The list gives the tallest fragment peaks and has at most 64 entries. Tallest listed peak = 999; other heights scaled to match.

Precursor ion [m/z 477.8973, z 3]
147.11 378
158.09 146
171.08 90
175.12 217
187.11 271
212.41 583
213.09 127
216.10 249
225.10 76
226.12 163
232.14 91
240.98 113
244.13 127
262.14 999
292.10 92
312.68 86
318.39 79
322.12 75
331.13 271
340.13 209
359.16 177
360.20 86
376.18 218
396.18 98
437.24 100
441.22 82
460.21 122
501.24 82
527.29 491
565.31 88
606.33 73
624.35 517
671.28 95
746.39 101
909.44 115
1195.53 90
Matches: {"HSDPYAHPPGTPR": "99%"}
Modifications: none; Bond coverage: 6 of 12; Protein's organism: Homo sapiens; Observed mass: 1430.670 Da
Peak labels: y1-NH3 (158.09) | y1 (175.12) | b2 (225.10) | y6²⁺ (312.68) | b3-H2O (322.12) | b3 (340.13) | y5 (527.29) | y6-H2O (606.33) | y6 (624.35) | b6 (671.28)

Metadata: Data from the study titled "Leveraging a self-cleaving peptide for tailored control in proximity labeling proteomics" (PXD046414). Sampled organism(s): Homo sapiens. TurboID proximity labeling with a T2A self-cleaving peptide (split) versus a non-cleaving mutant (link) design, so that the protein of interest is present in both the experimental and control setups at matched expression levels. It was applied to the glucocorticoid receptor and the SARS-CoV-2 nucleocapsid and NSP7 proteins in doxycycline-inducible human cells. Biotinylated proteins were enriched on streptavidin and identified by LC-MS/MS. The sample: material: cells; extract: streptavidin pull-down of biotinylated proteins. Protease for the digest: trypsin. Which instrument? Q Exactive HF. The software merged each recognised isotope cluster into one peak at charge 1.